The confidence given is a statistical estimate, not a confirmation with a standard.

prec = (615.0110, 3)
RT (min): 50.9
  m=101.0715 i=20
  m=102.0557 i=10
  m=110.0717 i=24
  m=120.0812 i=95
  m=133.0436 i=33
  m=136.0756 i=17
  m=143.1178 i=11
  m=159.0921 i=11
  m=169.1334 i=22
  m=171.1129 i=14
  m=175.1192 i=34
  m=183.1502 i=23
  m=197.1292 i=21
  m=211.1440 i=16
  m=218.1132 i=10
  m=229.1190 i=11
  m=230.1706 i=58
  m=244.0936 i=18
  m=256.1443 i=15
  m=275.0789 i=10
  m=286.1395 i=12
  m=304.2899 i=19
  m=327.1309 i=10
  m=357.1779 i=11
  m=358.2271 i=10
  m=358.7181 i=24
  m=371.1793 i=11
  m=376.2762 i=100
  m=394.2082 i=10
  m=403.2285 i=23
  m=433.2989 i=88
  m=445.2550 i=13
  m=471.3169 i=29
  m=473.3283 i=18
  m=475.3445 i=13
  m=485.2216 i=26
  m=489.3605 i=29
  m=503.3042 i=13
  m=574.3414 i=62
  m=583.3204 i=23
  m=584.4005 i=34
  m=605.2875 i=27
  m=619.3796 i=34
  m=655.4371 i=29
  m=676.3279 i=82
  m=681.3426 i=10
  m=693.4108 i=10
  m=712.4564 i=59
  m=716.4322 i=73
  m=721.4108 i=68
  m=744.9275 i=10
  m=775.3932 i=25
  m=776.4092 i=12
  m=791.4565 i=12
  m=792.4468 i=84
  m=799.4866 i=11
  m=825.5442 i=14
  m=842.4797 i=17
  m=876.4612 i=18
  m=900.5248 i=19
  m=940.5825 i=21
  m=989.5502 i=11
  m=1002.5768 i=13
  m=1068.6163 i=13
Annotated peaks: 175.1192 y1; 403.2285 y3; 605.2875 y5; 676.3279 y6; 775.3932 y7; 358.2271 b1; 471.3169 b2; 584.4005 b3; 655.4371 b4; 712.4564 b5; 825.5442 b6; 940.5825 b7; 1068.6163 b8; 286.1395 internal GLD; 357.1779 internal LDQ; 101.0715 immonium Q; 230.1706 cleaved tag
Match: (+229.16)-QLLAGLDQVASDLDR - 99%
Modifications: a TMT 6/10/11-plex tag on the N-terminus
Precursor error: +3.4 ppm
Explained intensity: 29%
Protein match: Periplakin (Ppl, A6K4P2)
Organism: Rattus norvegicus
Measured neutral mass: 1842.011 Da

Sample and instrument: The sample was taken from Rattus norvegicus. The sample: material: adenohypophysis; multiplexed conditions: negative control and GnRH (gonadorelin) treated. Protease: trypsin. The instrument was Q Exactive HF, and the fragmentation method was HCD.